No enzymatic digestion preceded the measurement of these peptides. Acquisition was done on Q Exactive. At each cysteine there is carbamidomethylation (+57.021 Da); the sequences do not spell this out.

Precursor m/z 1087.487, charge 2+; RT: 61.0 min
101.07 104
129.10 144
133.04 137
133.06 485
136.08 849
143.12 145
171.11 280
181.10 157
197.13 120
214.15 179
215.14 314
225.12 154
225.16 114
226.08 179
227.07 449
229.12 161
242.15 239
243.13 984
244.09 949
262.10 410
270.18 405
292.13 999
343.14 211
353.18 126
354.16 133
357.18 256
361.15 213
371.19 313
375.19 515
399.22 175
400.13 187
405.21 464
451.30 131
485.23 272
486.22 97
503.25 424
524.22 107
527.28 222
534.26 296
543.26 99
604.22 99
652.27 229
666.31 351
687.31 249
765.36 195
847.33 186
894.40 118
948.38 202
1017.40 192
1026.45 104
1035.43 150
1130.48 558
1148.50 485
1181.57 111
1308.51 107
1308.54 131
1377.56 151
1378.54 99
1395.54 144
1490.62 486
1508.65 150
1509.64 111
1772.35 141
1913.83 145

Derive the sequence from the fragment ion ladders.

Precursor: m/z 1087.487; charge: 2+; neutral mass: 2172.959 Da.

Reading from the C-terminal end, the y series starts at water plus a proton (19.018):
y1 133.06: +114.04 = N
y2 262.10: +129.04 = E
y3 375.19: +113.09 = L/I
y4 503.25: +128.06 = Q
y5 666.31: +163.06 = Y
y? 1026.45: +360.14 = a stretch of undetermined residues
Last y ion to MH+: 1147.52 = a stretch of undetermined residues

With a proton (1.007) as the starting point, the b ladder from the N-terminus reads:
b2 171.11: +170.10 = a gap that fits A + V, or G + L/I (order open)
b3 270.18: +99.07 = V
b4 399.22: +129.04 = E
b5 527.28: +128.06 = Q
b6 687.31: +160.03 = C(+57.02)
b7 847.33: +160.02 = C(+57.02)
b8 948.38: +101.05 = T
b9 1035.43: +87.05 = S
b10 1148.50: +113.07 = L/I
b11 1308.54: +160.04 = C(+57.02)
b13 1508.65: +200.11 = a gap that fits L/I + S, or T + V (order open)

From these steps alone: (170.10 Da)VEQCCTSLC(200.11 Da)YQLEN. Mass does not tell L from I, so L stands for either.

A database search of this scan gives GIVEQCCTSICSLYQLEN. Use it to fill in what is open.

GI weighs 170.106, for the gap of 170.10.
SL weighs 200.116, for the gap of 200.11.
Total: 2172.949 Da calculated, 2172.959 Da from the precursor.

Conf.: 99%
Annotated peaks: {"133.06": "y1 +N", "262.10": "y2 +E", "375.19": "y3 +L", "503.25": "y4 +Q", "666.31": "y5 +Y", "1026.45": "y8 +CSL", "171.11": "b2 +GI", "270.18": "b3 +V", "399.22": "b4 +E", "527.28": "b5 +Q", "687.31": "b6 +C", "847.33": "b7 +C", "948.38": "b8 +T", "1035.43": "b9 +S", "1148.50": "b10 +I", "1308.54": "b11 +C", "1508.65": "b13 +SL", "244.09": "y2-H2O", "357.18": "y3-H2O", "485.23": "y4-H2O", "486.22": "y4-NH3", "1017.40": "b9-H2O", "1130.48": "b10-H2O", "1377.56": "b12-H2O", "1378.54": "b12-NH3", "1490.62": "b13-H2O", "143.12": "a2", "214.15": "QL-CO internal", "215.14": "LE-CO internal", "225.12": "LE-H2O internal", "229.12": "VE internal", "242.15": "QL internal", "243.13": "LE internal", "292.13": "YQ internal", "343.14": "SIC-H2O internal", "353.18": "QLE-H2O internal", "361.15": "SIC internal", "371.19": "QLE internal", "405.21": "LYQ internal", "524.22": "CSLY internal", "534.26": "YQLE internal", "101.07": "immonium Q", "133.04": "immonium C(cam)", "136.08": "immonium Y"}